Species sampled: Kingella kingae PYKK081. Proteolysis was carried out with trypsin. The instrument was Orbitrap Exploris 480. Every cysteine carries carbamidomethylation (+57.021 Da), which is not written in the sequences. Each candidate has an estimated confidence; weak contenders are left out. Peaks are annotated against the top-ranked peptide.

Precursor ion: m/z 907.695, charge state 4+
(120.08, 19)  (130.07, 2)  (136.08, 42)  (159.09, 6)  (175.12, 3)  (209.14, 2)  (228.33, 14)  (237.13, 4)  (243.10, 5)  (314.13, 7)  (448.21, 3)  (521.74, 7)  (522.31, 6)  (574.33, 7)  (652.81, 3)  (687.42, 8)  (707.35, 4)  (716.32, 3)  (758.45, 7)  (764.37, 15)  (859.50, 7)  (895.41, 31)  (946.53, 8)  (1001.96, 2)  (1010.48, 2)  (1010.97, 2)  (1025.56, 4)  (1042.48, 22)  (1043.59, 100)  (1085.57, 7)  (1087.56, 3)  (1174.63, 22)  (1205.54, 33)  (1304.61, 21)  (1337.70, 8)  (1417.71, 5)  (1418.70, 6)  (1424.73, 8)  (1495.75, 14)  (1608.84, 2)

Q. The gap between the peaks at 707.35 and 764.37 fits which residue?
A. The peaks are 57.02 apart, matching glycine (G) with residue mass 57.02.

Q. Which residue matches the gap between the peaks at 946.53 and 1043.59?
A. Taking the difference yields 97.06, in agreement with proline (P), residue mass 97.05.

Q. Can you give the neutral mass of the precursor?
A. (m/z − 1.00728) × 4 = 3626.751 Da.

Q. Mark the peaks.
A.
y1	175.12
y5	574.33
y6	687.42
y7	758.45
y8	859.50
y9	946.53
y10	1043.59
y11	1174.63
y12	1337.70
y13	1424.73
y14	1495.75
y15	1608.84
b2	237.13
b7	707.35
b8	764.37
b9	895.41
b9 2+	448.21
b10	1042.48
b10 2+	521.74
b11	1205.54
b12	1304.61
b12 2+	652.81
b13	1417.71
b19 2+	1010.48
y10-H2O	1025.56
b19-NH3 2+	1001.96
a2	209.14
imm(F)	120.08
imm(Y)	136.08

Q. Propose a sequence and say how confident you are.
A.
  HVVAANDGMFYVLNSSGQEIASYMPSTALSQLAR: 0.99

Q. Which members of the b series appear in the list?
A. b2, b7, b8, b9, b10, b11, b12, b13 and b19.

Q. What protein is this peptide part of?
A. PilC2 (pilC2, B6SE68), residues 1028 to 1061; it is shared, with other genes numbering 1.

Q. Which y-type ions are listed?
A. y1, y5, y6, y7, y8, y9, y10, y11, y12, y13, y14 and y15.

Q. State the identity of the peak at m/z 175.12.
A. The signal at m/z 175.12 corresponds to y1, namely the last residue (R), charge 1+.